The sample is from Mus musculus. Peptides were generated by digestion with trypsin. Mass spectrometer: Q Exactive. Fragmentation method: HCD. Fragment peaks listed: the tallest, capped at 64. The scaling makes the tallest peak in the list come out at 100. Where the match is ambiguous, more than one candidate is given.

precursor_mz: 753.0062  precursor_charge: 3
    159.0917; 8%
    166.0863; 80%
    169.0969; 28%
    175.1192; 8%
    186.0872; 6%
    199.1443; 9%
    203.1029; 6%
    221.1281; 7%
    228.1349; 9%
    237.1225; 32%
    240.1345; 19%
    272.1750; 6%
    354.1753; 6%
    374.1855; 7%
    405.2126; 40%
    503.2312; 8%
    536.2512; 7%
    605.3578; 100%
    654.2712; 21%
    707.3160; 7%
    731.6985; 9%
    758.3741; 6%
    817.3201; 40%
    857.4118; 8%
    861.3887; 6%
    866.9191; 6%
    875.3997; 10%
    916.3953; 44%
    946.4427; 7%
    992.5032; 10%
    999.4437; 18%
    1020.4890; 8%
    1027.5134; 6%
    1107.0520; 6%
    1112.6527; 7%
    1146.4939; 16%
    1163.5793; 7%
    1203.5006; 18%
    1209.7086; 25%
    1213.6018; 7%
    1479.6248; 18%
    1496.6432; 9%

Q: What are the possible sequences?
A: {"VQC[+57.0215]HEYVTEGFEK[+114.0429]MPAAF": 0.99}

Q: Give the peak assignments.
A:
166.09 → y1
237.12 → y2
405.21 → y4
536.25 → y5
228.13 → b2
654.27 → b5
817.32 → b6
916.40 → b7
1146.49 → b9
1203.50 → b10
1479.62 → b12
861.39 → b13++
999.44 → b8-H2O
169.10 → int(PA)
240.13 → int(PAA)
374.19 → int(K[+114.0429]M)
503.23 → int(EK[+114.0429]M)